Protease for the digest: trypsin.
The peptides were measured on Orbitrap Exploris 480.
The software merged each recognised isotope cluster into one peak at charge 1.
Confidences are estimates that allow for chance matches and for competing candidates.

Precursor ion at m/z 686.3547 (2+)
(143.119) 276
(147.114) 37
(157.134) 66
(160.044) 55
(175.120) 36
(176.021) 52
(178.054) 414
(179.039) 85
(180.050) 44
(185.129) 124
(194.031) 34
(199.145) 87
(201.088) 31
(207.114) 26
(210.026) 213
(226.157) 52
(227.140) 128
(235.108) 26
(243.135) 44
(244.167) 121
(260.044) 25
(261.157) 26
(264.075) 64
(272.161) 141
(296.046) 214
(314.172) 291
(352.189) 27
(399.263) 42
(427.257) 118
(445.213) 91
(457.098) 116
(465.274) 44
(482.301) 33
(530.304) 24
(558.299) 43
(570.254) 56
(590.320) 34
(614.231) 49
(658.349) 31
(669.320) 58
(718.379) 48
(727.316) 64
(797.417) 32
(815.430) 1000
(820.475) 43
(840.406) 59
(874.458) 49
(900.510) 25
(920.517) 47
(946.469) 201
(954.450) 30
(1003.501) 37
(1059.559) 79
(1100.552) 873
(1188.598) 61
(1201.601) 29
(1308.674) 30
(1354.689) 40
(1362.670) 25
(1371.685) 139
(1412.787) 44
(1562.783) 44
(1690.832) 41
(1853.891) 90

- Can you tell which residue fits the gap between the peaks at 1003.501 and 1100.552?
  They sit 97.051 apart, and that matches proline (P) (residue mass 97.053).

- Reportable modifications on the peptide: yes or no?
  Yes, it bears carbamidomethylation on the N-terminus.

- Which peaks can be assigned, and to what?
  1100.552,y9
143.119,a1
272.161,b2
244.167,a2
727.316,PEEEEI internal
614.231,PEEEE internal
874.458,y7
147.114,y1
1003.501,y8
1201.601,y10
261.157,y2

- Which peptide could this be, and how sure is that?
  (cam)-LTPEEEEILNK [0.90]

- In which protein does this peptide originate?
  Small ribosomal subunit protein eS8 (RPS8, P62241), residues 129 to 139.

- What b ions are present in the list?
  b2.

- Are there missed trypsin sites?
  No missed cleavages.

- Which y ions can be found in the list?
  y1, y2, y7, y8, y9 and y10.